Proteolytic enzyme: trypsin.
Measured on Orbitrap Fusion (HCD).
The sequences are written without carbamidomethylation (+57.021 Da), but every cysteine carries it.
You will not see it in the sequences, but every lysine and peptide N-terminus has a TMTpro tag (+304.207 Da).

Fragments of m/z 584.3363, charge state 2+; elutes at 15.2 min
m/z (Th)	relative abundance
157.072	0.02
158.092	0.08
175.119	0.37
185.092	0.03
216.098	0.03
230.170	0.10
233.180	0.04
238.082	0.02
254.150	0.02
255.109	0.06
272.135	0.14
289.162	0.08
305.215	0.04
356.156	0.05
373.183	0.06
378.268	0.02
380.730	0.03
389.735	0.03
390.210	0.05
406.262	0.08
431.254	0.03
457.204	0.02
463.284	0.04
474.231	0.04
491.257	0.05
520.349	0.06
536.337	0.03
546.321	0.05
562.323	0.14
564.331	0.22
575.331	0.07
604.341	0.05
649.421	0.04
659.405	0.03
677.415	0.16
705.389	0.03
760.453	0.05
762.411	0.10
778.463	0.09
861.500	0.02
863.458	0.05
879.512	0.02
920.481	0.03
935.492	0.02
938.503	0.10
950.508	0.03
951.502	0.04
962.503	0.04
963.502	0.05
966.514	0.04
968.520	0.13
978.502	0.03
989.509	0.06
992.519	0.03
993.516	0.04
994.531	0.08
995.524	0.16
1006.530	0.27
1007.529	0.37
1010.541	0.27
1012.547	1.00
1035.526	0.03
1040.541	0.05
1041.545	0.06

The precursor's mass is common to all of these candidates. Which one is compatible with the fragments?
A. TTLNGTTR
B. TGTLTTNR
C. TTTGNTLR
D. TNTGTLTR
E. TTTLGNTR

Candidate B, TGTLTTNR. Per candidate, the matched b and y ions number 3 for A, 13 for B, 3 for C, 3 for D and 5 for E.

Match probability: 0.99
Assignments: y1-NH3 158.092, y1 175.119, y2-NH3 272.135, y2 289.162, whole tag 305.215, y3-NH3 373.183, a1 378.268, y3 390.210, b1 406.262, b2 463.284, y4-NH3 474.231, y4 491.257, a3 536.337, b3-H2O 546.321, b3 564.331, prec-H2O^2 575.331, y5 604.341, a4 649.421, b4-H2O 659.405, b4 677.415, y6 705.389, b5-H2O 760.453, y7 762.411, b5 778.463, b6-H2O 861.500, b6 879.512